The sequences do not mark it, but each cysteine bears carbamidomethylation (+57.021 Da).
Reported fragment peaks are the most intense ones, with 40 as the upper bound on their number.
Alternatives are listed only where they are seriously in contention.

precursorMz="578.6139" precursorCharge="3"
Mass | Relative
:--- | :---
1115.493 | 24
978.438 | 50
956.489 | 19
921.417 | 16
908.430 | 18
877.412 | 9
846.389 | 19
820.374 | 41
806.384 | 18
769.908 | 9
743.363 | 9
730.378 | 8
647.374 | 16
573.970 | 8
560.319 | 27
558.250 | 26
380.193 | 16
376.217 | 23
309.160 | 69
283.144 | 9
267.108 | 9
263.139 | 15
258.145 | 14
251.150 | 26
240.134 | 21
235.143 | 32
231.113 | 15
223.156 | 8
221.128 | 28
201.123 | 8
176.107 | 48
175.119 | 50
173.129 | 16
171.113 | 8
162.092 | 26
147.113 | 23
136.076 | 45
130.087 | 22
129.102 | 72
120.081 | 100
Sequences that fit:
1) FTVSALHGDMDQKER, secure
Elemental formula: C73H116N22O25S
Calculated mass: 1732.8203 Da
Error: -0.2 ppm
Explained intensity: 39%
Bond coverage: 7 of 14
Species: Homo sapiens
Neutral mass: 1732.820 Da
Residues the ladder does not order: F1-T2, V3-L6, M10-D11, Q12-E14
Identified fragments:
120.081 immonium F
175.119 y1
978.438 y8
221.128 a2
560.319 y4
558.250 y9^2+
1115.493 y9
240.134 internal-VSA-H2O
806.384 y6
921.417 y7
231.113 b2-H2O
258.145 internal-VSA
743.363 y13^2+

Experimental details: Source species: Homo sapiens. Sample conditions: material: colon mucosa biopsy (sigmoid); clinical group: healthy control; method: nanoLC C18, Q Exactive Plus, positive DDA, label-free. Fragmentation: HCD.